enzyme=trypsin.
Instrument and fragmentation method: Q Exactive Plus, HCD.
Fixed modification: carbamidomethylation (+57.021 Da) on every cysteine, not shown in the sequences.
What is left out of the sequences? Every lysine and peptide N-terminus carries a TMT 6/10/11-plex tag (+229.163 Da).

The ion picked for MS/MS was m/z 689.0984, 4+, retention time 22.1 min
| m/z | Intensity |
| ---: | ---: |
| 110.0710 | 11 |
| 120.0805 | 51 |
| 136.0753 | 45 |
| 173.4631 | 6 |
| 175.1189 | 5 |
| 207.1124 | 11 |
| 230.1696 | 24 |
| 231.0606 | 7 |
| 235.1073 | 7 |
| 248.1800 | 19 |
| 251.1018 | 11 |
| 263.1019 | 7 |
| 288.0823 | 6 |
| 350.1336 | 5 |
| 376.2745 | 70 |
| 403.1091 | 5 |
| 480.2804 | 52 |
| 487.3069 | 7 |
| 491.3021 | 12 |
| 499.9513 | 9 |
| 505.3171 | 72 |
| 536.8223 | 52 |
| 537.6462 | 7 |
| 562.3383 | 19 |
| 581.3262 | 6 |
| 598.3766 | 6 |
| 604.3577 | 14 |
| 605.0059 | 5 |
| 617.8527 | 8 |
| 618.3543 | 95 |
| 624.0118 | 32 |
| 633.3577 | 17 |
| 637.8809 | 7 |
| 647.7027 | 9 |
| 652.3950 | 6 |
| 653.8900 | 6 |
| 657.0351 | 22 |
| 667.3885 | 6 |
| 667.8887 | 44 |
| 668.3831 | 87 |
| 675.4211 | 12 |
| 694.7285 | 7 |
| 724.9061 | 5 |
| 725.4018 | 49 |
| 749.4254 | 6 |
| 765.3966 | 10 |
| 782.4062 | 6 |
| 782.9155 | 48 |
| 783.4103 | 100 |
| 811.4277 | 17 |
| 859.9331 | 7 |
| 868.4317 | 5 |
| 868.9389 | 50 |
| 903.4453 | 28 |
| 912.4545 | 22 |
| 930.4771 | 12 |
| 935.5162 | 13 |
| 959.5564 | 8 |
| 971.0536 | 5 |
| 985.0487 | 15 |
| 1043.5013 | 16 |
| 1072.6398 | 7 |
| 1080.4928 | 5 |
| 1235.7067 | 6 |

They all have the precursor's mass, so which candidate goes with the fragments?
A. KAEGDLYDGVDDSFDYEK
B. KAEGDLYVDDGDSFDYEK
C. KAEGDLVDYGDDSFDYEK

B, KAEGDLYVDDGDSFDYEK. Looking at matched b and y ions, we get 15 for A, 18 for B and 14 for C.

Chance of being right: 99%
Labelled peaks: y1+ +K at 376.27 | y2+ +E at 505.32 | y3+ +Y at 668.38 | y4+ +D at 783.41 | y5+ +F at 930.48 | b5+ at 959.56 | b5++ at 480.28 | b6+ +L at 1072.64 | b6++ at 536.82 | b7+ +Y at 1235.71 | b7++ at 618.35 | b8++ +V at 667.89 | b9++ +D at 725.40 | b10++ +D at 782.92 | b11++ +G at 811.43 | b12++ +D at 868.94 | b13++ +S at 912.45 | b15++ +FD at 1043.50 | y2-H2O+ at 487.31 | y4-H2O+ at 765.40 | b12-H2O++ at 859.93 | b13-H2O++ at 903.45 | int(SF-CO) at 207.11 | int(DD) at 231.06 | int(SF) at 235.11 | int(FD) at 263.10 | int(DDG) at 288.08 | int(DSF) at 350.13 | int(DDGD) at 403.11 | Imm-F at 120.08 | Imm-Y at 136.08 | intact tag at 230.17